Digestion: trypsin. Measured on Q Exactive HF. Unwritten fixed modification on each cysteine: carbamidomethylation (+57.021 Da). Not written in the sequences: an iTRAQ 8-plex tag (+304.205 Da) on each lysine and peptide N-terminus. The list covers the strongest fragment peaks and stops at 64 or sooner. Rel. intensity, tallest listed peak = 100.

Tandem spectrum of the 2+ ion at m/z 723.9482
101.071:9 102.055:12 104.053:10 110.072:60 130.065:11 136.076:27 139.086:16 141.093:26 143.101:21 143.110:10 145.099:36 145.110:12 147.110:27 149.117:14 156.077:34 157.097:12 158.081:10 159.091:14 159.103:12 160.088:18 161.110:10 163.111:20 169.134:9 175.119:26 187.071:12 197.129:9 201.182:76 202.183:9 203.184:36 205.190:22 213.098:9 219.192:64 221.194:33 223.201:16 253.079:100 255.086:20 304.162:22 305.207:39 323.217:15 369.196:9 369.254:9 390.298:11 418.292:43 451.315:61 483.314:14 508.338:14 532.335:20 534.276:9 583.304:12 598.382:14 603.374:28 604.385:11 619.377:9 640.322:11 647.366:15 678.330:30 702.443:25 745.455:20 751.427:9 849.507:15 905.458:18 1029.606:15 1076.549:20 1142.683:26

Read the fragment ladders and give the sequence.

The precursor at m/z 723.9482, charge 2+, has a neutral mass of 1445.882 Da.

y series from the C-terminal end, starting value H2O + H+ (19.018):
y1 451.315: +432.297 = K(+304.21)
y2 598.382: +147.067 = F
y3 745.455: +147.073 = F
y? 1029.606: +284.151 = a gap (could be Q + R, in either order)
From the last y ion up to MH+: 417.28 = L/I with the terminal +304.21

The b ions, taken from the N-terminus, build up from a proton (1.007):
b1 418.292: +417.285 = L/I with the terminal +304.21
b2 532.335: +114.043 = N
b3 603.374: +71.039 = A
b4 702.443: +99.069 = V
b5 849.507: +147.064 = F
Interval from the last b ion to the full peptide (MH+ less H2O): 579.37 = a gap (could be F + K(+304.21), in either order)

The peptide assignment is INAVFFK, for which the calculated mass is 1445.886 Da. The ladders do not distinguish L from I.

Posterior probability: 99%
Ions assigned: 390.298: a1+ | 418.292: b1+ | 451.315: y1+ | 532.335: b2+ | 598.382: y2+ | 603.374: b3+ | 702.443: b4+ | 745.455: y3+ | 849.507: b5+ | 1029.606: y6+